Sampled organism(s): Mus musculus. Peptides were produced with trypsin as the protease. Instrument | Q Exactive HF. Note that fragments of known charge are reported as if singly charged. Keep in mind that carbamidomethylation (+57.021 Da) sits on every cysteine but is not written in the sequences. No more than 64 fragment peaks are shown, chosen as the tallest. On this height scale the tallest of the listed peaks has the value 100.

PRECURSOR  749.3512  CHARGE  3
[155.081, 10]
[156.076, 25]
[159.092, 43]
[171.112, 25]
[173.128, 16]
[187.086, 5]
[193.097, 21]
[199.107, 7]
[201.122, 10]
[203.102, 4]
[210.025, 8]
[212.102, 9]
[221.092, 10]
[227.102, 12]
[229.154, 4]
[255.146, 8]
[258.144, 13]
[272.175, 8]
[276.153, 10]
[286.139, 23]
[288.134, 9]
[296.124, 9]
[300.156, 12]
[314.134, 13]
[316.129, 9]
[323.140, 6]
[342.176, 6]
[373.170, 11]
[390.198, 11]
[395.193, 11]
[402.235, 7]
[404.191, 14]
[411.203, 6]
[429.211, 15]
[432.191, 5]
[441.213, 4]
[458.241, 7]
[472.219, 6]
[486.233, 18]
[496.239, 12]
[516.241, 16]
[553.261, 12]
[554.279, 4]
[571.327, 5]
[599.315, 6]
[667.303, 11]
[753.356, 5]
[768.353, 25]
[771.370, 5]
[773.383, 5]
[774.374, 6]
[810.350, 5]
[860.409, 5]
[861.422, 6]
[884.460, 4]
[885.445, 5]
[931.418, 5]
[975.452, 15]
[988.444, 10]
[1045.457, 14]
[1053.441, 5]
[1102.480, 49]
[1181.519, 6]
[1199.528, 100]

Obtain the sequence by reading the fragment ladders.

The precursor ion (m/z 749.3512, charge 3+) has a neutral mass of 2245.032 Da.

Here is the y series, read from the C-terminus and starting from water plus a proton (19.018):
y2 276.153: +257.135 = a gap consistent with A + W, or E + K, or R + T
y3 390.198: +114.045 = N
y4 553.261: +163.063 = Y
y5 667.303: +114.042 = N
y6 768.353: +101.050 = T
y7 931.418: +163.065 = Y
y8 988.444: +57.026 = G
y9 1045.457: +57.013 = G
y10 1102.480: +57.023 = G
y11 1199.528: +97.048 = P
Last y ion to MH+: 1046.51 = a gap, left open

b ions read from the N-terminal end; the starting point is a proton (1.007):
b2 171.112: +170.105 = a gap consistent with A + V, or G + L/I
b3 300.156: +129.044 = E
b4 486.233: +186.077 = W
b5 599.315: +113.082 = L/I
b7 771.370: +172.055 = a gap consistent with D + G
b8 884.460: +113.090 = L/I

From b 884.460, y 1199.528 and the neutral mass: 163.06 = Y

Sequence with mass gaps: (170.105 Da)EWL(172.055 Da)LYPGGGYTNYN(257.135 Da). Leu and Ile weigh the same, so both are written L.

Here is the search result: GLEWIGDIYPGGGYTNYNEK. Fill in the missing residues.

170.105: GL, 170.106 by calculation
172.055: GD, 172.048 by calculation
257.135: EK, 257.138 by calculation
The peptide's calculated mass is 2245.033 Da.

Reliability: secure, 99%
Labelled peaks:
* 276.15 = y2
* 390.20 = y3
* 553.26 = y4
* 667.30 = y5
* 768.35 = y6
* 931.42 = y7
* 988.44 = y8
* 1045.46 = y9
* 1102.48 = y10
* 1199.53 = y11
* 171.11 = b2
* 300.16 = b3
* 486.23 = b4
* 599.32 = b5
* 771.37 = b7
* 884.46 = b8
* 258.14 = y2-H2O
* 373.17 = y3-NH3
* 187.09 = y3-NH3++
* 1181.52 = y11-H2O
* 753.36 = b7-H2O
* 458.24 = a4
* 571.33 = a5
* 155.08 = PG internal
* 193.10 = GY-CO internal
* 212.10 = PGG internal
* 221.09 = GY internal
* 286.14 = IGD internal
* 288.13 = EW-CO internal
* 316.13 = EW internal
* 411.20 = LEW-H2O internal
* 429.21 = LEW internal
* 472.22 = WIGD internal
* 159.09 = imm W